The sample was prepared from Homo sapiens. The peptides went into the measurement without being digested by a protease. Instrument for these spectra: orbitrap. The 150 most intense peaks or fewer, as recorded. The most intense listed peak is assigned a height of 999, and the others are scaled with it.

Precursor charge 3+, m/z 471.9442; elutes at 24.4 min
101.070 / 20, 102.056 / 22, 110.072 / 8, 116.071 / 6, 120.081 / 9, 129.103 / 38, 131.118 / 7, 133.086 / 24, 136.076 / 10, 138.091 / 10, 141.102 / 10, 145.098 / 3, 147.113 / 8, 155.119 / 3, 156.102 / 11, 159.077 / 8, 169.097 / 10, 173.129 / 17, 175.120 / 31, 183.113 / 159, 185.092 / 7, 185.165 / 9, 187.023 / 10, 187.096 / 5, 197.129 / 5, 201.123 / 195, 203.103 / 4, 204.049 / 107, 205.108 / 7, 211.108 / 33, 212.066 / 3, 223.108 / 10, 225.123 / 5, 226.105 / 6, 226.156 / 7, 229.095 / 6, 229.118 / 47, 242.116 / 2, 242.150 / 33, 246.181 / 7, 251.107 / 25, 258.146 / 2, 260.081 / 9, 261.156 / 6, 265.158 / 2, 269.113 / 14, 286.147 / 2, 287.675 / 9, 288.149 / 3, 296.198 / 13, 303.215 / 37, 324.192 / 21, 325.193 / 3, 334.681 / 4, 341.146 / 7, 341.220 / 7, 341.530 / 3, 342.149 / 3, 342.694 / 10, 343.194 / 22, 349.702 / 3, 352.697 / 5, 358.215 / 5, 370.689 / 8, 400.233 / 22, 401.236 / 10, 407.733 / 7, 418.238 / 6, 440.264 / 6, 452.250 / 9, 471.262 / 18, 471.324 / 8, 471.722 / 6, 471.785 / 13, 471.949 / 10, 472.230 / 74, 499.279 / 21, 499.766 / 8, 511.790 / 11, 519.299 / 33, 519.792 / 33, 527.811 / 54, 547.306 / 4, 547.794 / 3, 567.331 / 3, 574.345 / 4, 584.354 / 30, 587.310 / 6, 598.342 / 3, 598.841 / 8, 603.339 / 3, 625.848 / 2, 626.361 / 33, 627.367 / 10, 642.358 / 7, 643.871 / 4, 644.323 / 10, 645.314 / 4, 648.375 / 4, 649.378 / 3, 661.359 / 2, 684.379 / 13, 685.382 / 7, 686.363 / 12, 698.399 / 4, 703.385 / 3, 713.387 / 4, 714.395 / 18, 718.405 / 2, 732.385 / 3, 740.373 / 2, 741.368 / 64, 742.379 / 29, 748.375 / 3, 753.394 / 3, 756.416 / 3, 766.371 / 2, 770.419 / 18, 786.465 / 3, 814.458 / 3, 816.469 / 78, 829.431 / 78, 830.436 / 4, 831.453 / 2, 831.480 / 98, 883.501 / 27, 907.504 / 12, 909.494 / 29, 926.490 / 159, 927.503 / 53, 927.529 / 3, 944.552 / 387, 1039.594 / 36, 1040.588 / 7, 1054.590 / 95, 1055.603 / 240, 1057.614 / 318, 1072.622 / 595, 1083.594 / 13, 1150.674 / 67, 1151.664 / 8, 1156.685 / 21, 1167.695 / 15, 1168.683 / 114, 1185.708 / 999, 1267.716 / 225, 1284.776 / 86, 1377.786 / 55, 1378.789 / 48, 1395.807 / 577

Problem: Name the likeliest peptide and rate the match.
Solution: EVIQLKERDRK
Match confidence: 0.99

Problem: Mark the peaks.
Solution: 147.11 = y_1, 303.22 = y_2, 418.24 = y_3, 574.35 = y_4, 287.68 = y_4²⁺, 703.39 = y_5, 831.48 = y_6, 1072.62 = y_8, 358.22 = y_8³⁺, 1185.71 = y_9, 1284.78 = y_10, 229.12 = b_2, 1267.72 = b_10, 129.10 = y_1-H2O, 400.23 = y_3-H2O, 686.36 = y_5-NH3, 343.19 = y_5-H2O²⁺, 814.46 = y_6-NH3, 407.73 = y_6-NH3²⁺, 927.53 = y_7-NH3, 1055.60 = y_8-NH3, 527.81 = y_8-H2O²⁺, 1167.70 = y_9-H2O, 1168.68 = y_9-NH3, 584.35 = y_9-H2O²⁺, 211.11 = b_2-H2O, 324.19 = b_3-H2O, 452.25 = b_4-H2O, 547.31 = b_9-H2O²⁺, 547.79 = b_9-NH3²⁺, 625.85 = b_10-NH3²⁺, 102.06 = a_1, 201.12 = a_2, 242.15 = internal-IQ, 258.15 = internal-KE, 341.22 = internal-VIQ, 101.07 = immonium Q, 325.19 = b_3-H2O isotope, 401.24 = y_3-H2O isotope